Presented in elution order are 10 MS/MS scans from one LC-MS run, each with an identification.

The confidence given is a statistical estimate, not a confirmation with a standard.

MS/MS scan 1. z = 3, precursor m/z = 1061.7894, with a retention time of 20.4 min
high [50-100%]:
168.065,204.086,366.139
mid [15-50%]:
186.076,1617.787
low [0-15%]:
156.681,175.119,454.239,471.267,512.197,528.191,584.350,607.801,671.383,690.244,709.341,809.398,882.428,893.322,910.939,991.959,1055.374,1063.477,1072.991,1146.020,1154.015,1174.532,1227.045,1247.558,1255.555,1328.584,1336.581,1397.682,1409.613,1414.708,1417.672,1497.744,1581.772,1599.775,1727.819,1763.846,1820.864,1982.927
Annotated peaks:
y1: 175.12
y4: 471.27
y5: 584.35
y6: 671.38
y11²⁺: 607.80
y4-NH3: 454.24
HexNAc-2H2O oxonium: 168.07
HexNAc-H2O oxonium: 186.08
HexNAc oxonium: 204.09
HexHexNAc oxonium: 366.14
HexHexNAcFuc oxonium: 512.20
Hex2HexNAc oxonium: 528.19
Y1²⁺: 809.40
Y1+Fuc²⁺: 882.43
Y2²⁺: 910.94
Y3²⁺: 991.96
Y4²⁺: 1072.99
Y5²⁺: 1154.02
Y0: 1414.71
Y1: 1617.79
Y1+Fuc: 1763.85
Y2: 1820.86
Y3: 1982.93
Sequence: VTPAC[+57.0215]N[+1768.6395]TSLPAQR
Match probability: 0.90
Mods: carbamidomethylation on C5 and an N-glycan of composition HexNAc4Hex5Fuc1 on N6
Elemental formula: C126H211N23O69S
Cleavages seen: 5 of 12

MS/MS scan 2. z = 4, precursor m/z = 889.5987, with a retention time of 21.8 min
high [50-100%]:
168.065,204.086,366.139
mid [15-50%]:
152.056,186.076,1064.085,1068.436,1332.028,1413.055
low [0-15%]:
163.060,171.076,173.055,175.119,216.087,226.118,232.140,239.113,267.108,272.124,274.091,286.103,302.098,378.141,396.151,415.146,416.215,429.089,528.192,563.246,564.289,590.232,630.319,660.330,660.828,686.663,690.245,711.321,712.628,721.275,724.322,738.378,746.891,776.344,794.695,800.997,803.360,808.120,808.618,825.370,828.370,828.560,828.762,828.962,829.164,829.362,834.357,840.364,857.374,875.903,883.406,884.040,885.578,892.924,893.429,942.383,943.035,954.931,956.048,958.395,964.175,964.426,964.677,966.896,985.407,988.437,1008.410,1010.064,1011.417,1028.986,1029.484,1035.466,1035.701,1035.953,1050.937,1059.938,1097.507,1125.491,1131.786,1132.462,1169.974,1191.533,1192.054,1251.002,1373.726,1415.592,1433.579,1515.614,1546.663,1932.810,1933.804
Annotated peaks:
y1: 175.12
y2: 232.14
y5: 564.29
y6: 724.32
y7: 825.37
y8: 985.41
b2: 267.11
b3: 396.15
b5: 590.23
b6: 721.28
b7: 834.36
b3-H2O: 378.14
a2: 239.11
HexNAc-2H2O oxonium: 168.07
HexNAc-H2O oxonium: 186.08
HexNAc oxonium: 204.09
HexHexNAc oxonium: 366.14
Hex2HexNAc oxonium: 528.19
Y1³⁺: 712.63
Y5³⁺: 942.38
Y0²⁺: 966.90
Y1²⁺: 1068.44
Y2²⁺: 1169.97
Y3²⁺: 1251.00
Y4²⁺: 1332.03
Y5²⁺: 1413.06
Y0: 1932.81
Y0 isotope: 1933.80
Sequence: HEEGHMLNC[+57.0215]TC[+57.0215]FGQGR carrying about 1623 Da of N-glycan of unsettled composition
Match probability: 0.90

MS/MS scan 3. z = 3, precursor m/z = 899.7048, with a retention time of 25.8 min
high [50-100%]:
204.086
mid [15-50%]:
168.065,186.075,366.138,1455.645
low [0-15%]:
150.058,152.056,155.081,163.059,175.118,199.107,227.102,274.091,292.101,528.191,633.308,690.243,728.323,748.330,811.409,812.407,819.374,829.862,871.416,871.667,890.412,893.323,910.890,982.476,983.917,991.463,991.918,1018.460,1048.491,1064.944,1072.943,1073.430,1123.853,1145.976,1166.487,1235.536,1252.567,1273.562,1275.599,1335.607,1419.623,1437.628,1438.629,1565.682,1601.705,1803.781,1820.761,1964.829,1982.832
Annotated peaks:
y1: 175.12
y5: 633.31
y6: 748.33
y7: 819.37
y8: 890.41
y9: 991.46
HexNAc-2H2O oxonium: 168.07
HexNAc-H2O oxonium: 186.08
HexNAc oxonium: 204.09
HexHexNAc oxonium: 366.14
Hex2HexNAc oxonium: 528.19
Y1²⁺: 728.32
Y2²⁺: 829.86
Y3²⁺: 910.89
Y4²⁺: 991.92
Y5²⁺: 1072.94
Y0: 1252.57
Y1: 1455.65
Y1+Fuc: 1601.71
Y3: 1820.76
Y4: 1982.83
Sequence: NFTAADWGQSR with an N-glycan of about 1445 Da, composition not settled
Match probability: 0.90

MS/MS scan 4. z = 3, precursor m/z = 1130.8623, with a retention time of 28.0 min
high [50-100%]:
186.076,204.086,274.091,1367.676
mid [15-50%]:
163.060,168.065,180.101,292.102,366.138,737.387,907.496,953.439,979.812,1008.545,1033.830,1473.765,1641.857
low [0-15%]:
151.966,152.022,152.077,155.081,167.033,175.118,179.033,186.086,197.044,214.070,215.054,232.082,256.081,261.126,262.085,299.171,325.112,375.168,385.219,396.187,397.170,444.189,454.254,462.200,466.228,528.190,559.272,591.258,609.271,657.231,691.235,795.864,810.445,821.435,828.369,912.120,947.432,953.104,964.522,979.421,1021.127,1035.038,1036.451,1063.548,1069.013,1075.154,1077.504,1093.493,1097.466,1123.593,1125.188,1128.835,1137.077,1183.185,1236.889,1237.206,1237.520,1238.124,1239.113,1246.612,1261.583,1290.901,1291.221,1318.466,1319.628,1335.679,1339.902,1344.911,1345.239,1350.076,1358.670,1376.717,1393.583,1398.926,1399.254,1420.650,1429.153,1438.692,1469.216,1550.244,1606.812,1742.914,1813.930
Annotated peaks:
y7: 810.45
y8: 907.50
y8²⁺: 454.25
y9: 1008.55
y13: 1376.72
y14: 1473.77
y14²⁺: 737.39
y16: 1641.86
y16²⁺: 821.44
y17: 1742.91
y18: 1813.93
y21²⁺: 1035.04
y22²⁺: 1063.55
y23²⁺: 1137.08
b2: 261.13
b3: 375.17
b4: 462.20
b5: 609.27
b11: 1093.49
b13: 1261.58
b4-H2O: 444.19
b5-H2O: 591.26
HexNAc-2H2O oxonium: 168.07
HexNAc-H2O oxonium: 186.08
HexNAc oxonium: 204.09
NeuAc-H2O oxonium: 274.09
NeuAc oxonium: 292.10
HexHexNAc oxonium: 366.14
HexHexNAcNeuAc oxonium: 657.23
Y0³⁺: 912.12
Y1³⁺: 979.81
Y0²⁺: 1367.68
Y1²⁺: 1469.22
internal GP: 155.08
internal M[+15.9949]N: 262.09
internal PPGVD: 466.23
Sequence: IM[+15.9949]NSFGPSAATPAPPGVDTPPPSRPEK + O-linked sugar of composition HexNAc1Hex1NeuAc1 (+656.228 Da) (site open)
Match probability: 0.90

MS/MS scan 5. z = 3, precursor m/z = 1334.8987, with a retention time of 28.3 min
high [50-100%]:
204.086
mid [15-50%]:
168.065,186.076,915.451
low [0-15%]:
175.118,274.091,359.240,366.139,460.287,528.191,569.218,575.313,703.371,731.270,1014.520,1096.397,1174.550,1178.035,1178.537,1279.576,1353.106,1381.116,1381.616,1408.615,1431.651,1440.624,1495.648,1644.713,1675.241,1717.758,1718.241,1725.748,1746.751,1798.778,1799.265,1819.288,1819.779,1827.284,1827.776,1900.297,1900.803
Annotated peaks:
y1: 175.12
y3: 359.24
y4: 460.29
y5: 575.31
y6: 703.37
y8: 915.45
y9: 1014.52
y10: 1174.55
y12: 1408.62
y13: 1495.65
b13: 1440.62
y13-CH4SO: 1431.65
HexNAc-2H2O oxonium: 168.07
HexNAc-H2O oxonium: 186.08
HexNAc oxonium: 204.09
HexHexNAc oxonium: 366.14
Hex2HexNAc oxonium: 528.19
Y0²⁺: 1178.04
Y1²⁺: 1279.58
Y2²⁺: 1381.12
Y0²⁺ isotope: 1178.54
Y2²⁺ isotope: 1381.62
Sequence: GLTFQQNASSM[+15.9949]C[+57.0215]VPDQDTAIR, glycosylated (about 1648 Da of glycan, composition uncertain)
Match probability: 0.90

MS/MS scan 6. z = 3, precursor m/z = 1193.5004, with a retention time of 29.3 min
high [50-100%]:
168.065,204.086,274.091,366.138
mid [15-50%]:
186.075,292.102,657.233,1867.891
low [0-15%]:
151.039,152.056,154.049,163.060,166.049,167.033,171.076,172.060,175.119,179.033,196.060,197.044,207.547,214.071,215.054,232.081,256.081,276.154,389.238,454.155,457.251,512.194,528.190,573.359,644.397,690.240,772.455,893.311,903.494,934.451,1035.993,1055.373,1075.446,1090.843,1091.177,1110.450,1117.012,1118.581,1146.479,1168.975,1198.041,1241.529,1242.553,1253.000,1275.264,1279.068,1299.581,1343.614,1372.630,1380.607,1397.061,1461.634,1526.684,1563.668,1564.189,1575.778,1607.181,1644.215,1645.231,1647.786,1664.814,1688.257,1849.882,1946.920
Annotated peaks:
y2: 276.15
y3: 389.24
y5: 573.36
y6: 644.40
y7: 772.46
y8: 903.49
y10: 1118.58
b11-NH3: 1146.48
b13-NH3: 1372.63
HexNAc-2H2O oxonium: 168.07
HexNAc-H2O oxonium: 186.08
HexNAc oxonium: 204.09
NeuAc-H2O oxonium: 274.09
NeuAc oxonium: 292.10
HexHexNAc oxonium: 366.14
Hex2HexNAc oxonium: 528.19
HexHexNAcNeuAc oxonium: 657.23
Y1²⁺: 934.45
Y2²⁺: 1035.99
Y3²⁺: 1117.01
Y4²⁺: 1198.04
Y5²⁺: 1279.07
Y0: 1664.81
Y1: 1867.89
Sequence: ETNTTSQMQAALLEK plus an N-glycan near 1914 Da; its composition is open
Match probability: 0.90

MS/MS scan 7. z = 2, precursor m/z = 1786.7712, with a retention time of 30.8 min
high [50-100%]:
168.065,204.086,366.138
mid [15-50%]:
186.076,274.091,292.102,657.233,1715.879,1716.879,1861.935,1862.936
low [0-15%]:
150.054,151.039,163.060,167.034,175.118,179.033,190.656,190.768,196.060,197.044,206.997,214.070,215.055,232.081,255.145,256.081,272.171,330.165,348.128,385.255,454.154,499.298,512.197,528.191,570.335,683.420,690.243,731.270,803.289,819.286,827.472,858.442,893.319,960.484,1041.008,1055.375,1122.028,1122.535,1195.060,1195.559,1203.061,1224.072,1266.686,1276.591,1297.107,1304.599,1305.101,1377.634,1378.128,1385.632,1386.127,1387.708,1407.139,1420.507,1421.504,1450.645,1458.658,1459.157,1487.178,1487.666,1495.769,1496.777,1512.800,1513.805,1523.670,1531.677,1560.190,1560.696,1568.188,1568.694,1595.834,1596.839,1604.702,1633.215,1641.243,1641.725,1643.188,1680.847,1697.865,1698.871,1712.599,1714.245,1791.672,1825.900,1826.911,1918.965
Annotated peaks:
y1: 175.12
y2: 272.17
y3: 385.26
y4: 499.30
y5: 570.34
y6: 683.42
y8: 827.47
b3: 330.17
y2-NH3: 255.15
HexNAc-2H2O oxonium: 168.07
HexNAc-H2O oxonium: 186.08
HexNAc oxonium: 204.09
NeuAc-H2O oxonium: 274.09
NeuAc oxonium: 292.10
HexHexNAc oxonium: 366.14
HexHexNAcFuc oxonium: 512.20
Hex2HexNAc oxonium: 528.19
HexHexNAcNeuAc oxonium: 657.23
Y1²⁺: 858.44
Y3²⁺: 1041.01
Y4²⁺: 1122.03
Y5²⁺: 1203.06
Y0: 1512.80
Y1: 1715.88
Y1+Fuc: 1861.94
Y2: 1918.97
Y4²⁺ isotope: 1122.54
Y0 isotope: 1513.81
Y1 isotope: 1716.88
Y1+Fuc isotope: 1862.94
Sequence: ITDIEN[+2059.7349]GSLANIPR
Match probability: 0.90
Mods: an N-glycan of composition HexNAc4Hex5Fuc1NeuAc1 on N6
Elemental formula: C143H238N24O80
Cleavages seen: 8 of 13

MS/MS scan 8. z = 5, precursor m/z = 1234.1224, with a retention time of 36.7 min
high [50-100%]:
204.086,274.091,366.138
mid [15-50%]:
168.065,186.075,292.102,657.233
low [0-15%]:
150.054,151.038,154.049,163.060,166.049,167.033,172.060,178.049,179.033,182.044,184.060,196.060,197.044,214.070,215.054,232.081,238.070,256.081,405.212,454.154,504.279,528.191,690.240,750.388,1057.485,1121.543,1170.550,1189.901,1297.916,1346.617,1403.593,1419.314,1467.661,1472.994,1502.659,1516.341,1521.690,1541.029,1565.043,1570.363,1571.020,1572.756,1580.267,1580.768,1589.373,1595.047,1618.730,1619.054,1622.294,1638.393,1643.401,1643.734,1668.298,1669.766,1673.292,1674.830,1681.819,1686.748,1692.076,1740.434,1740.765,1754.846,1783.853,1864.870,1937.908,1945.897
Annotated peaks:
y7: 750.39
y9: 1057.49
y13: 1403.59
y14: 1502.66
b3: 405.21
b4: 504.28
y17-H2O: 1783.85
HexNAc-2H2O oxonium: 168.07
HexNAc-H2O oxonium: 186.08
HexNAc oxonium: 204.09
NeuAc-H2O oxonium: 274.09
NeuAc oxonium: 292.10
HexHexNAc oxonium: 366.14
Hex2HexNAc oxonium: 528.19
HexHexNAcNeuAc oxonium: 657.23
Y1³⁺: 1121.54
Y0²⁺: 1580.27
Y1²⁺: 1681.82
Y1+Fuc²⁺: 1754.85
Y0²⁺ isotope: 1580.77
Sequence: YIQVVYLHNNN[+3007.0580]ISVVGSSDFC[+57.0215]PPGHNTK
Match probability: 0.90
Mods: an N-glycan of composition HexNAc5Hex6Fuc1NeuAc3 on N11 and carbamidomethylation on C21
Elemental formula: C255H397N47O126S
Cleavages seen: 6 of 27

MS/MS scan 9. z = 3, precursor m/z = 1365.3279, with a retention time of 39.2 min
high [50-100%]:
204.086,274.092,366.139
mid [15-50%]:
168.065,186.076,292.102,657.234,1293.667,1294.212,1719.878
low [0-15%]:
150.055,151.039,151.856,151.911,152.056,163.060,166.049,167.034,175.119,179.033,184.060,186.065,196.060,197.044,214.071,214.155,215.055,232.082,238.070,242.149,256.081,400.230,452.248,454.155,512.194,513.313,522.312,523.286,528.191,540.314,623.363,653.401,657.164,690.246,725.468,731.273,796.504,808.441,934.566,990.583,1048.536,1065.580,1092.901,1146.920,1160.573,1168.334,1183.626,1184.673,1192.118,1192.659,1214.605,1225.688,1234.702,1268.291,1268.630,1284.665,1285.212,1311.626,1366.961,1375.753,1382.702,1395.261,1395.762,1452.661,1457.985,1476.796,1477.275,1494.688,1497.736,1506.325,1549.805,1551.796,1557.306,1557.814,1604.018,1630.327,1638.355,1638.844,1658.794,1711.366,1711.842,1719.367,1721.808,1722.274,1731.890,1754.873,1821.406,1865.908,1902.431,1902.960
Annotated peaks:
y1: 175.12
y4: 400.23
y5: 513.31
y7: 725.47
y8: 796.50
y10: 990.58
b2: 242.15
b5: 540.31
b6: 653.40
b4-NH3: 452.25
b5-NH3: 523.29
a2: 214.16
HexNAc-2H2O oxonium: 168.07
HexNAc-H2O oxonium: 186.08
HexNAc oxonium: 204.09
NeuAc-H2O oxonium: 274.09
NeuAc oxonium: 292.10
HexHexNAc oxonium: 366.14
Hex2HexNAc oxonium: 528.19
HexHexNAcNeuAc oxonium: 657.23
Y2²⁺: 1395.26
Y4²⁺: 1557.31
Y2²⁺ isotope: 1395.76
Y4²⁺ isotope: 1557.81
Sequence: QLINALQINNTAVGHALVLPAGR, glycosylated (about 1711 Da of glycan, composition uncertain)
Match probability: 0.90

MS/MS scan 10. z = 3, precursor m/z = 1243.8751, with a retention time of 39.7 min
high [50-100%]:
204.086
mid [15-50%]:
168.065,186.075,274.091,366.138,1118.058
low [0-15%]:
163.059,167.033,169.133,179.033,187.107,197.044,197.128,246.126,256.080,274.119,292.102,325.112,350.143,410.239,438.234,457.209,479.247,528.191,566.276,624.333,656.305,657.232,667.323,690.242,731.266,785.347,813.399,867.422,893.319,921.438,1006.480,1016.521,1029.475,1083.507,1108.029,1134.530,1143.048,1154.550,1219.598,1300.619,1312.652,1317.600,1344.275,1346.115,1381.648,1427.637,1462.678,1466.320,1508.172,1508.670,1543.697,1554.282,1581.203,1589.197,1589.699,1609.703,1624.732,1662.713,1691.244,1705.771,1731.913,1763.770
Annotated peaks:
y5: 479.25
y6: 566.28
y7: 667.32
y19²⁺: 1006.48
b2: 274.12
a2: 246.13
HexNAc-2H2O oxonium: 168.07
HexNAc-H2O oxonium: 186.08
HexNAc oxonium: 204.09
HexHexNAc oxonium: 366.14
Hex2HexNAc oxonium: 528.19
Y0²⁺: 1143.05
Y2²⁺: 1346.12
Y4²⁺: 1508.17
Y5²⁺: 1589.20
internal PV-CO: 169.13
internal PV: 197.13
internal PVME: 457.21
internal PVMEAQ: 656.31
Y4²⁺ isotope: 1508.67
Y5²⁺ isotope: 1589.70
Sequence: C[+57.0215]IPVMEAQEYIANVTSSSSAK plus an N-glycan near 1445 Da; its composition is open
Match probability: 0.90

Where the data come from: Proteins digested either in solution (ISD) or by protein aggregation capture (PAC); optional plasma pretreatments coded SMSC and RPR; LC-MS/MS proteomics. Digestion protease: trypsin. Fragmentation was done with HCD.